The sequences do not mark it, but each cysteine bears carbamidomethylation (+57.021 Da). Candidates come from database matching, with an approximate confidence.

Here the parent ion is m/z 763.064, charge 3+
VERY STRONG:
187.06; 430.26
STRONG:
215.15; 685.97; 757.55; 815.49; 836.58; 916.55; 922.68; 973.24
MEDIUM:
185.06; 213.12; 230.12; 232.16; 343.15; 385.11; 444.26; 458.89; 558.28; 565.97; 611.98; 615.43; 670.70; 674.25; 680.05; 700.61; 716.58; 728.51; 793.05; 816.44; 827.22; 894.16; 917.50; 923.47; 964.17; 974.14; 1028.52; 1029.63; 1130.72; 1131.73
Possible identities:
* DVQTGDSANGLVTITSGLKPGEK (99%)
Chemical formula: C96H163N27O37
Monoisotopic mass: 2286.1703 Da
Explained intensity: 76%
Stretches of unproven order: D1-V2, G10-V12, G17-L18, P20-K23
Peak labels: 187.06: a(2); 215.15: b(2); 343.15: b(3); 430.26: y(4); 444.26: b(4); 458.89: y(9)++; 558.28: y(5); 565.97: y(11)++; 615.43: y(12)++ or y(19)+++; 700.61: y(14)++; 728.51: y(7); 757.55: y(15)++; 793.05: y(16)++; 815.49: y(8); 816.44: y(8) 13C; 836.58: y(17)++; 894.16: y(18)++; 916.55: y(9); 917.50: y(9) 13C; 922.68: y(19)++; 964.17: y(20)-H2O++; 973.24: y(20)++; 1029.63: y(10); 1130.72: y(11); 1131.73: y(11) 13C

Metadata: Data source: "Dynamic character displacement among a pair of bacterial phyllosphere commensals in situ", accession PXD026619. The study covers Rhizobium sp. Leaf68 and Sphingomonas sp. Leaf257. The protein sample was treated with trypsin for digestion. The instrument in this experiment was Orbitrap Fusion; ions were fragmented by HCD. Low-resolution MS/MS; allow 0.5 m/z on fragment masses.